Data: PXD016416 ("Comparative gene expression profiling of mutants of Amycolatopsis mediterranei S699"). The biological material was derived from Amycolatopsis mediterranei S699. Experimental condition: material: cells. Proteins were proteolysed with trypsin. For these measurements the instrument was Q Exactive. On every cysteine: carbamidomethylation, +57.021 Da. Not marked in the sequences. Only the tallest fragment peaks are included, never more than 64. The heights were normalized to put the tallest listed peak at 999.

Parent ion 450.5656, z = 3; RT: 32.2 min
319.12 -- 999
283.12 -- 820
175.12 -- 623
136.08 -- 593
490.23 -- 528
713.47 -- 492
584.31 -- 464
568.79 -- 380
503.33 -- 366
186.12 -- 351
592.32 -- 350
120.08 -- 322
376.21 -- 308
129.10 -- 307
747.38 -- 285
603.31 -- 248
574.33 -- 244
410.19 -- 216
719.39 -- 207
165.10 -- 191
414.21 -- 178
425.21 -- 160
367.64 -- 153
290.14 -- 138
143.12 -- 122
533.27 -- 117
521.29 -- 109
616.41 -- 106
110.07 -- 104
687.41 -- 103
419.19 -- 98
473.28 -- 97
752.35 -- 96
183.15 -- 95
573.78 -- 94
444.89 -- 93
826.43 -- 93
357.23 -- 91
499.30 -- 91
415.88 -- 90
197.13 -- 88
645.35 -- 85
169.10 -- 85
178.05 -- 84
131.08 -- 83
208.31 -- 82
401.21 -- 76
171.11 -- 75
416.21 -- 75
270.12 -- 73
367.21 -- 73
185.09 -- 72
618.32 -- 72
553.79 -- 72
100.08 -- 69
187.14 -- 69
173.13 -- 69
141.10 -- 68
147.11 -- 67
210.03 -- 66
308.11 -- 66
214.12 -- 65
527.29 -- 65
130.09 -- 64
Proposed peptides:
  REAGIGYIAEDR | 0.99
Calculated mass: 1348.6735 Da
Error: +1.1 ppm
Bonds covered: 8 of 11
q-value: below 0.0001
Source protein: Sugar ABC transporter ATPase (RAM_04370, A0A9R0NRN0)
Residues the ladder does not order: R1-G4
Assignments: 175.12 -> y1, 136.08 -> Y immonium, 490.23 -> y4, 584.31 -> b6, 747.38 -> b7, 603.31 -> y5, 719.39 -> a7, 414.21 -> b4, 290.14 -> y2, 419.19 -> y3, 444.89 -> precursor-NH3³⁺, 499.30 -> a5, 527.29 -> b5